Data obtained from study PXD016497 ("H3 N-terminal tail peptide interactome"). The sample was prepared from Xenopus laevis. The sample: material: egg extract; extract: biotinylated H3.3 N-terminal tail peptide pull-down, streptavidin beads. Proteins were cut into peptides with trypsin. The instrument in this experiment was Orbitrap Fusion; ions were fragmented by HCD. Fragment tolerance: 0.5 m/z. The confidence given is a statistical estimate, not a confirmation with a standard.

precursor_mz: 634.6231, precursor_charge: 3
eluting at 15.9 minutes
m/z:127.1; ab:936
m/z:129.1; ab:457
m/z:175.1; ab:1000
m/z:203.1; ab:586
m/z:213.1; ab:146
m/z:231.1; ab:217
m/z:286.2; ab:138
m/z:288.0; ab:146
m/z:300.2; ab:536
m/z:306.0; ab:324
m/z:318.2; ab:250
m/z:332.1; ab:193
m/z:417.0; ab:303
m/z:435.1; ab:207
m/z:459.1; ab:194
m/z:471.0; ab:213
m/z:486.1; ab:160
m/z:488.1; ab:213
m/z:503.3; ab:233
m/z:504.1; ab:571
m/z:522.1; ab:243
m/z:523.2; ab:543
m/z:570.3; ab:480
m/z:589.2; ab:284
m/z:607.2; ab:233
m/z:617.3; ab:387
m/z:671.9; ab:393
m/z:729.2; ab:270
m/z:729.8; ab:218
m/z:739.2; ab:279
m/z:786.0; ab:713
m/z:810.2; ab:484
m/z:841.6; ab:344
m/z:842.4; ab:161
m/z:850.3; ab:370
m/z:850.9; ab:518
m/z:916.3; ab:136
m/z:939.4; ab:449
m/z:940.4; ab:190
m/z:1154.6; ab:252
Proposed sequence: AMELDSTSKEATDGYQR - 99%
Modifications: none
Formula: C77H124N22O32S
Theoretical neutral mass: 1900.8473 Da
Mass error: +0.1 ppm
Bond coverage: 11 of 16
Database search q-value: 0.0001
Precursor neutral mass: 1900.847 Da
Residues the ladder does not order: S6-T7, S8-K9, T12-D13, G14-Q16
Interpreted peaks: y1 175.1, y4 523.2, y6 739.2, y7 810.2, y8 939.4, y10 1154.6, y12²⁺ 671.9, y13²⁺ 729.2, y14²⁺ 786.0, y15²⁺ 850.3, y16²⁺ 916.3, b2 203.1, b3 332.1, y2-NH3 286.2, y8 isotope 940.4